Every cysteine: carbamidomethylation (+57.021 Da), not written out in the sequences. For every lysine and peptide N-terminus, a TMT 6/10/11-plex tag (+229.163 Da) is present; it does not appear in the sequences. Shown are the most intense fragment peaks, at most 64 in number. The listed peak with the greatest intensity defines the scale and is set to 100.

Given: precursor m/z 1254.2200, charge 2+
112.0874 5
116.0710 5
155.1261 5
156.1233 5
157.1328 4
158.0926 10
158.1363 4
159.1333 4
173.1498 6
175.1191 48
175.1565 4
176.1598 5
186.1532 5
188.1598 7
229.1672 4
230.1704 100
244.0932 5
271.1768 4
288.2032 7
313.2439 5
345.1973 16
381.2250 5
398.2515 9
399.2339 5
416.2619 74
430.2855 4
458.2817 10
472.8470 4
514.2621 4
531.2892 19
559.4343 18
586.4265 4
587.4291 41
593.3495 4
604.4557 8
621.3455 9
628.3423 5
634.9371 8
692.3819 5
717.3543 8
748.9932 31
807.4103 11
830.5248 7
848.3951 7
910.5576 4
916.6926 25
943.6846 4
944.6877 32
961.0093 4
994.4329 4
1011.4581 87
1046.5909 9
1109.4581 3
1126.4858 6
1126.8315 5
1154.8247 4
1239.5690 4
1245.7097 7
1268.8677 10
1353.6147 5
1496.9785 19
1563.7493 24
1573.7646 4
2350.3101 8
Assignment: KKPLNIDYMGEDQLR (99%)
Modifications: only the fixed ones
Monoisotopic mass: 2506.4186 Da
Precursor mass error: +2.7 ppm
Share of listed intensity explained: 79%
Backbone bonds with an ion: 12 of 14
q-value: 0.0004
Neutral mass: 2506.425 Da
Peaks accounted for:
- 175.12: y1
- 288.20: y2
- 416.26: y3
- 531.29: y4
- 717.35: y6
- 848.40: y7
- 1011.46: y8
- 1126.49: y9
- 1239.57: y10
- 1353.61: y11
- 1563.75: y13
- 961.01: y14 2+
- 587.43: b1
- 944.69: b2
- 1154.82: b4
- 1268.87: b5
- 1496.98: b7
- 748.99: b7 2+
- 830.52: b8 2+
- 1046.59: b12 2+
- 158.09: y1-NH3
- 271.18: y2-NH3
- 398.25: y3-H2O
- 399.23: y3-NH3
- 514.26: y4-NH3
- 994.43: y8-NH3
- 1109.46: y9-NH3
- 559.43: a1
- 916.69: a2
- 1126.83: a4
- 1245.71: parent-NH3 2+
- 244.09: internal DQ
- 112.09: Imm-R-NH3
- 230.17: intact tag

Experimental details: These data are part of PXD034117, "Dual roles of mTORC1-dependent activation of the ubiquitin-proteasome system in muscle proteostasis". Sample: Mus musculus. Sample conditions: material: skeletal muscle. Protease for the digest: trypsin. Run on Q Exactive HF.